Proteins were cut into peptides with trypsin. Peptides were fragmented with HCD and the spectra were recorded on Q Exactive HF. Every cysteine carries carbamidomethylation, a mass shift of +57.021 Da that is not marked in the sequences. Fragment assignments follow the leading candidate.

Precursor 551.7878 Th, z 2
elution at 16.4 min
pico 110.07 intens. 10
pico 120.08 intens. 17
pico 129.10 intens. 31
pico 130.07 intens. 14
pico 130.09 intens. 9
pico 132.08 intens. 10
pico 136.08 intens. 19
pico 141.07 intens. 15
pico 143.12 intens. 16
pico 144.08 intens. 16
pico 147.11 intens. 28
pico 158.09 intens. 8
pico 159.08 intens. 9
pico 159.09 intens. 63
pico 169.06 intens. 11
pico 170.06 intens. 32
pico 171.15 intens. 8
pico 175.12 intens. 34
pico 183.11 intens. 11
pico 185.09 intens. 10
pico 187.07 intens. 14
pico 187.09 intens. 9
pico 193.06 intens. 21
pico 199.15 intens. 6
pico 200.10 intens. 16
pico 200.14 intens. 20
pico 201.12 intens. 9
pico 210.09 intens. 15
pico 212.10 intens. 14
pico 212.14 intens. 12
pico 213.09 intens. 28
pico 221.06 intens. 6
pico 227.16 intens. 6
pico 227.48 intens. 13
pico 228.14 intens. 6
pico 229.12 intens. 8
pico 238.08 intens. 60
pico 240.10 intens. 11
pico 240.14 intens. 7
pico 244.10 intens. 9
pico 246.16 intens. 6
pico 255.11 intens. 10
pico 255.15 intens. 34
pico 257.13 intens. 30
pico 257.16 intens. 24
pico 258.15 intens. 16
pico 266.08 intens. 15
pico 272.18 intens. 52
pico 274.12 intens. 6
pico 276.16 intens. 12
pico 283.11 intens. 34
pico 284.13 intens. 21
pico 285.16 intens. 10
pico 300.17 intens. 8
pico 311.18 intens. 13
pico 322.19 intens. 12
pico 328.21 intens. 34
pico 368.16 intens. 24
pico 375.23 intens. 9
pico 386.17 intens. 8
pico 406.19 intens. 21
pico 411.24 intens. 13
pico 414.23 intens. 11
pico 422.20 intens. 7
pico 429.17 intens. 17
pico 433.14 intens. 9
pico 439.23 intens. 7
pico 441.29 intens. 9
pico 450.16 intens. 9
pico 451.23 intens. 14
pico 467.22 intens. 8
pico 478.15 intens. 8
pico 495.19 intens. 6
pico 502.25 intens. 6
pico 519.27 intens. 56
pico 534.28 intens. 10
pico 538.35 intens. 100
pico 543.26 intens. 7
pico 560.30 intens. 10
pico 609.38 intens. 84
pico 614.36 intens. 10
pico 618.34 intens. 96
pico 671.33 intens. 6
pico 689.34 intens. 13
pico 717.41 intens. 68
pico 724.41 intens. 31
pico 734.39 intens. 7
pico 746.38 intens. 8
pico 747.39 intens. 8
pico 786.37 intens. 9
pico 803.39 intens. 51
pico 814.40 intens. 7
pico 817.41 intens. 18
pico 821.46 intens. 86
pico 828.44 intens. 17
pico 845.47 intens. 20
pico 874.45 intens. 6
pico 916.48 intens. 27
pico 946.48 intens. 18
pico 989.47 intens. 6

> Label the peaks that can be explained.
158.09 is y1-NH3, 159.08 is a2, 169.06 is b2-H2O, 175.12 is y1, 187.07 is b2, 240.10 is b3-H2O, 246.16 is y2, 257.13 is int GAQ, 368.16 is b4-H2O, 386.17 is b4, 406.19 is y3, 467.22 is b5-H2O, 502.25 is y4-NH3, 519.27 is y4, 618.34 is y5, 717.41 is y6, 828.44 is y7-NH3, 845.47 is y7

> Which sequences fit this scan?
EGAQVVLCAR
Confidence in the match: 0.99
Runners-up: none

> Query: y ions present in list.
y1, y2, y3, y4, y5, y6 and y7.

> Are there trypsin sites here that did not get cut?
No missed sites.